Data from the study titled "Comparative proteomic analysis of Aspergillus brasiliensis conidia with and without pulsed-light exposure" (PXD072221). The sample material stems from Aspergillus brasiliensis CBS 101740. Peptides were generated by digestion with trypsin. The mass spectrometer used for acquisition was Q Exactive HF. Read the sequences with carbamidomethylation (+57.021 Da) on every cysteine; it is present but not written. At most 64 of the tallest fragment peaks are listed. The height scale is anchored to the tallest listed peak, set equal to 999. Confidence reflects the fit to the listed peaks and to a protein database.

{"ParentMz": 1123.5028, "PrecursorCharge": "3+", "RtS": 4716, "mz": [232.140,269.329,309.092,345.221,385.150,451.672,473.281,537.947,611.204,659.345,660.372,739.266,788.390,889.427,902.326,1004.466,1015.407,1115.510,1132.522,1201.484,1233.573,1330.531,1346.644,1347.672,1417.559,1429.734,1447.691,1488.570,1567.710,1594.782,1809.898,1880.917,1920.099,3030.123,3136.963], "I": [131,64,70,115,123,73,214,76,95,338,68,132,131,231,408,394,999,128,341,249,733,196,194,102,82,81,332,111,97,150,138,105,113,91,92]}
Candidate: HNDDEQYIWESAAGGTFTLTQDTEGEQLGR
Confidence: very high
Mods: none
Formula: C143H210N40O55
Source protein: Histidine kinase/HSP90-like ATPase domain-containing protein (ASPBRDRAFT_131464, A0A1L9UCE4)
Species: Aspergillus brasiliensis
Interpreted peaks:
* 232.14 = y2
* 345.22 = y3
* 473.28 = y4
* 659.35 = y6
* 788.39 = y7
* 889.43 = y8
* 1004.47 = y9
* 1132.52 = y10
* 1233.57 = y11
* 1346.64 = y12
* 1447.69 = y13
* 1594.78 = y14
* 1880.92 = y18
* 611.20 = b5
* 739.27 = b6
* 902.33 = b7
* 451.67 = b7(2+)
* 1015.41 = b8
* 1201.48 = b9
* 1330.53 = b10
* 1417.56 = b11
* 1115.51 = y10-NH3